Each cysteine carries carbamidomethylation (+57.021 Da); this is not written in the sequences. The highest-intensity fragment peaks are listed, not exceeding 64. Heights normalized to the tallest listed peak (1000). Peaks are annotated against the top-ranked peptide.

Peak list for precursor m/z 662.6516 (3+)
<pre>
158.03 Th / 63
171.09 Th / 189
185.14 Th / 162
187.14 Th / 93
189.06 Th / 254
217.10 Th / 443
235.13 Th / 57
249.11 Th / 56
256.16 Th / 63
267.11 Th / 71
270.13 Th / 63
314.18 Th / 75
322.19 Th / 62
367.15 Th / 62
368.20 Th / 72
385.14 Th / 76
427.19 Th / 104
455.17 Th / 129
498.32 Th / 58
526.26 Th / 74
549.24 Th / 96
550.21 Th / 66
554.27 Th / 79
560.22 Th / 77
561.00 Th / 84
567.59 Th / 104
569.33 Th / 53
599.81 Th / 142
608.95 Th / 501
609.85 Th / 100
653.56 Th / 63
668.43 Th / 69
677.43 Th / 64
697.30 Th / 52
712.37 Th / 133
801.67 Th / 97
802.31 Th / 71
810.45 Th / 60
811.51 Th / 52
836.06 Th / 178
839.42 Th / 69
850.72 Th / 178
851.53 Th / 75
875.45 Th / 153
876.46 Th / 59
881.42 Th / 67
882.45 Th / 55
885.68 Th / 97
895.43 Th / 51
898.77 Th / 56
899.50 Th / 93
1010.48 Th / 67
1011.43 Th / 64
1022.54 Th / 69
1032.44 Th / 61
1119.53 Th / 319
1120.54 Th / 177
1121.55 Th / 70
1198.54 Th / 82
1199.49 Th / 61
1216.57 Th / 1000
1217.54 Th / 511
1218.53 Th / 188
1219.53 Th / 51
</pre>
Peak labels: y9+ at 1216.57 | y9+ 13C at 1217.54 | y9++ at 608.95 | b2+ at 217.10 | y8+ at 1119.53 | a2+ at 189.06 | y13++ at 836.06 | y8+ 13C at 1120.54 | y1+ at 185.14 | y6+ at 875.45 | y5+ at 712.37 | y14++ at 885.68 | y4+ at 549.24 | y8++ at 560.22 | b4-H2O+ at 385.14 | y7+ at 1022.54 | y10++ at 677.43 | y2+ at 322.19
Possible sequences:
- TDVSTEHPPFYYNIHR[Label:13C(6)15N(4)]	99%
Precursor mass error: +1.1 ppm
Explained intensity: 54%
Bond coverage: 11 of 15
Species: Homo sapiens
Order not fixed by the main ion series: T1-D2, S4-E6, N13-I14

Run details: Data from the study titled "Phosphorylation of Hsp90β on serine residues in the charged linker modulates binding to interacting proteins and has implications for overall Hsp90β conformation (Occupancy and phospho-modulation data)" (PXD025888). Sampled organism(s): Homo sapiens. Run on Orbitrap Fusion. Fragment masses are of low resolution, good to about 0.5 m/z.